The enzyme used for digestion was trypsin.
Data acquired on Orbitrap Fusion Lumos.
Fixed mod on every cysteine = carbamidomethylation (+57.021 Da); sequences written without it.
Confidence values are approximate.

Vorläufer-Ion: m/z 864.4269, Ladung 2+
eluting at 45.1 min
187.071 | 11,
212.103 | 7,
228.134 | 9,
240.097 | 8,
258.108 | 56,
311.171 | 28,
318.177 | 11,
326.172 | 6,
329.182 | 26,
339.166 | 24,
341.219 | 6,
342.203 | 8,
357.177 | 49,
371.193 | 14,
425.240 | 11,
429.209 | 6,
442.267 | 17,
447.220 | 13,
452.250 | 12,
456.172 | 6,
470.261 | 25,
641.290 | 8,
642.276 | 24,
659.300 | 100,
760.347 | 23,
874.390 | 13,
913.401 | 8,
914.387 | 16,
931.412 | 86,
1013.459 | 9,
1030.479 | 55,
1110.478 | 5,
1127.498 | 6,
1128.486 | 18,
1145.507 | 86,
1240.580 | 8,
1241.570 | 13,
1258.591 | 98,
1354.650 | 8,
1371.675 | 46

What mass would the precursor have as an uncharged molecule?
With 1.00728 as the proton mass, (m/z − 1.00728) × 2 = 1726.839 Da.

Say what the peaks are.
* 318.18 = y3
* 447.22 = y4
* 659.30 = y6
* 760.35 = y7
* 874.39 = y8
* 931.41 = y9
* 1030.48 = y10
* 1145.51 = y11
* 1258.59 = y12
* 1371.68 = y13
* 187.07 = b2
* 258.11 = b3
* 357.18 = b4
* 470.26 = b5
* 429.21 = y4-H2O
* 641.29 = y6-H2O
* 642.28 = y6-NH3
* 913.40 = y9-H2O
* 914.39 = y9-NH3
* 1013.46 = y10-NH3
* 1127.50 = y11-H2O
* 1128.49 = y11-NH3
* 1240.58 = y12-H2O
* 1241.57 = y12-NH3
* 1354.65 = y13-NH3
* 240.10 = b3-H2O
* 339.17 = b4-H2O
* 452.25 = b5-H2O
* 329.18 = a4
* 442.27 = a5
* 228.13 = int GAV
* 341.22 = int GAVI
* 342.20 = int IID
* 456.17 = int PDEN

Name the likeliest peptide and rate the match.
1. EGAVIIDVGNTPDENGK	0.99